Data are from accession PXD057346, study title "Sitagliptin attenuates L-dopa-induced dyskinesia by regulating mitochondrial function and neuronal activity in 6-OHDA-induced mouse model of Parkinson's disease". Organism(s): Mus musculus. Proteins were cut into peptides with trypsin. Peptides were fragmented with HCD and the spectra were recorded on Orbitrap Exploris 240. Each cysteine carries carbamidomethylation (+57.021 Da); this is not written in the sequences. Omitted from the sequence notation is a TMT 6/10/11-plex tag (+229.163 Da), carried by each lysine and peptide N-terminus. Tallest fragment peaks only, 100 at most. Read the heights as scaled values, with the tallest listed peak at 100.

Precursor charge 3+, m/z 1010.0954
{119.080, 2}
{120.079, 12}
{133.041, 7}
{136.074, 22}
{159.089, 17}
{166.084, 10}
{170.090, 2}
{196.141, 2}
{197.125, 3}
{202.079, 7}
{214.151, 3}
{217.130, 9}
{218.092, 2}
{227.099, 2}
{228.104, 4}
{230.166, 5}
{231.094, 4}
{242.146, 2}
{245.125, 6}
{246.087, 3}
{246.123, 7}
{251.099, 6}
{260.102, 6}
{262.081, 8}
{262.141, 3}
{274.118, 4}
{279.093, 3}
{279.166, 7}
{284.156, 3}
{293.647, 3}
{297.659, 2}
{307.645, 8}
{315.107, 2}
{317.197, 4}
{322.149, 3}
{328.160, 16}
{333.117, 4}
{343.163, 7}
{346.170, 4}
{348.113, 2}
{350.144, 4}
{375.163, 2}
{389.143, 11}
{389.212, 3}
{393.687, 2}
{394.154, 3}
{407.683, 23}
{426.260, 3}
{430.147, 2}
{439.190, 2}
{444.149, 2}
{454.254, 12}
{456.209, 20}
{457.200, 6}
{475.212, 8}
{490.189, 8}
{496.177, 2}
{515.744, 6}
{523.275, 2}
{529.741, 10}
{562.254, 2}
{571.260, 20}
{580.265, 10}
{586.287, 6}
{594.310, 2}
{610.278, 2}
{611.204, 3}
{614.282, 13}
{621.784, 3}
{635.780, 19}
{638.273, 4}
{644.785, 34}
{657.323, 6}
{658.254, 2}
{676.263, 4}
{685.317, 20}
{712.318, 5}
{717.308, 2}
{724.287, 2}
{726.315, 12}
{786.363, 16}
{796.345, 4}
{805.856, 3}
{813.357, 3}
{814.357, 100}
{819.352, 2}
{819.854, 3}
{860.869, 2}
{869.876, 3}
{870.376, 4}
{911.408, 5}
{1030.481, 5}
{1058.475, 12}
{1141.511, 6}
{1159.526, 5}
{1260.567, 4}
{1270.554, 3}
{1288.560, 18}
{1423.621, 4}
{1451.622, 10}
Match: SHCAEPFTEYWTCLDYSNMQLF
Estimated confidence: 99%
Modifications: only the fixed ones; Molecular formula: C133[13C]4H191N30[15N]O41S3; Error: -14.4 ppm; Bonds covered: 14 of 21; Protein match: NADH dehydrogenase [ubiquinone] 1 alpha subcomplex subunit 8 (Ndufa8, Q9DCJ5); Position in protein: 76-97; Measured neutral mass: 3027.264 Da; Stretches of unproven order: C13-Q20
Assignments: 120.079 (imm F) | 133.041 (imm C(cam)) | 136.074 (imm Y) | 159.089 (imm W) | 166.084 (y1) | 202.079 (internal SN) | 214.151 (internal QL-CO) | 217.130 (internal PF-CO) | 218.092 (internal NM-CO) | 227.099 (internal EP) | 230.166 (intact tag) | 231.094 (internal TE) | 242.146 (internal QL) | 245.125 (internal PF) | 246.087 (internal NM) | 246.123 (internal CL-CO) | 251.099 (internal YS) | 260.102 (internal MQ) | 262.081 (internal TC) | 274.118 (internal CL) | 279.093 (internal DY) | 279.166 (y2) | 307.645 (b3++) | 315.107 (internal SNM-H2O) | 317.197 (b1) | 322.149 (internal YW-CO) | 328.160 (internal PFT-H2O) | 333.117 (internal SNM) | 343.163 (b4++) | 346.170 (internal PFT) | 350.144 (internal YW) | 375.163 (internal TCL) | 389.143 (internal CLD) | 389.212 (y3-H2O) | 394.154 (internal TEY) | 407.683 (b5++) | 426.260 (a2) | 454.254 (b2) | 456.209 (b6++) | 475.212 (internal EPFT) | 490.189 (internal TCLD) | 496.177 (internal YSNM) | 529.741 (b7++) | 571.260 (b8-H2O++) | 580.265 (b8++) | 586.287 (a3) | 614.282 (b3) | 635.780 (b9-H2O++) | 638.273 (internal PFTEY) | 644.785 (b9++) | 657.323 (a4) | 685.317 (b4) | 717.308 (b10-H2O++) | 726.315 (b10++) | 786.363 (a5) | 796.345 (b5-H2O) | 814.357 (b5) | 819.352 (b11++) | 819.854 (b11++ iso1) | 860.869 (b12-H2O++) | 869.876 (b12++) | 870.376 (b12++ iso1) | 911.408 (b6) | 1030.481 (a7) | 1058.475 (b7) | 1141.511 (b8-H2O) | 1159.526 (b8) | 1260.567 (a9) | 1270.554 (b9-H2O) | 1288.560 (b9) | 1423.621 (a10) | 1451.622 (b10)